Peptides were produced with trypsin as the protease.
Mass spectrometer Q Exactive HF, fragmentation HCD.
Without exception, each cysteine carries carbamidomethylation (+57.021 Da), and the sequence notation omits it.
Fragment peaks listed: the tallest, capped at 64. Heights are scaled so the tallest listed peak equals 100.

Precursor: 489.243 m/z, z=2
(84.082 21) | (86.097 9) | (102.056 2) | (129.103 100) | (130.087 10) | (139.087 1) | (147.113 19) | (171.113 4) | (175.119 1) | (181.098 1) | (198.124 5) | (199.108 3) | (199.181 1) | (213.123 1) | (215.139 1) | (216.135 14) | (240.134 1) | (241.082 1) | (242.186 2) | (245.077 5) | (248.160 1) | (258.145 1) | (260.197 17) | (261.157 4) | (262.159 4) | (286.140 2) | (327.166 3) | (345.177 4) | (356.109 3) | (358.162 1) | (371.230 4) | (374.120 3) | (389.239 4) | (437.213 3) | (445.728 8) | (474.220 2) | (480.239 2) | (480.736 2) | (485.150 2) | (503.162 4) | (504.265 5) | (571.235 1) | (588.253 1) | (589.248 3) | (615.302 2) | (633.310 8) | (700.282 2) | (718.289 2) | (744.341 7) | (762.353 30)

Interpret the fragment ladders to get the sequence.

A neutral mass of 976.471 Da follows from the precursor at m/z 489.243 with charge 2+.

y ions read from the C-terminal end; the starting point is water plus a proton (19.018):
y1 147.113: +128.095 = K
y2 260.197: +113.084 = L/I
y3 389.239: +129.042 = E
y4 504.265: +115.026 = D
y5 633.310: +129.045 = E
y6 762.353: +129.043 = E
Last y ion to MH+: 215.13 = a gap (could be K + S, in either order)

Beginning at a proton (1.007), read the b ions from the N-terminus:
b2 216.135: +215.128 = a gap (could be K + S, in either order)
b3 345.177: +129.042 = E
b4 474.220: +129.043 = E
b5 589.248: +115.028 = D
b6 718.289: +129.041 = E
Remainder from the last b ion to MH+ minus water: 241.18 = a gap (could be K + L/I, in either order)

Sequence with mass gaps: <215.128>EEDELK. Each L may be isoleucine.

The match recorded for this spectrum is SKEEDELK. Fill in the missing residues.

SK weighs 215.127, for the gap of 215.128.
The whole peptide comes to 976.471 Da, against 976.471 measured.

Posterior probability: 99%
Peak assignments: y1 = 147.113 | y2 = 260.197 | y3 = 389.239 | y4 = 504.265 | y5 = 633.310 | y6 = 762.353 | y7^2 = 445.728 | b2 = 216.135 | b3 = 345.177 | b4 = 474.220 | b5 = 589.248 | b6 = 718.289 | y1-H2O = 129.103 | y1-NH3 = 130.087 | y2-H2O = 242.186 | y3-H2O = 371.230 | y5-H2O = 615.302 | y6-H2O = 744.341 | y7-NH3^2 = 437.213 | b2-H2O = 198.124 | b2-NH3 = 199.108 | b3-H2O = 327.166 | b5-H2O = 571.235 | b6-H2O = 700.282 | precursor-H2O^2 = 480.239 | int. KE-H2O = 240.134 | int. ED = 245.077 | int. KE = 258.145 | int. EED-H2O = 356.109 | int. DEL = 358.162 | int. EED = 374.120 | int. EEDE = 503.162 | immonium K-NH3 = 84.082 | immonium L/I = 86.097 | immonium E = 102.056 | precursor-H2O^2 iso1 = 480.736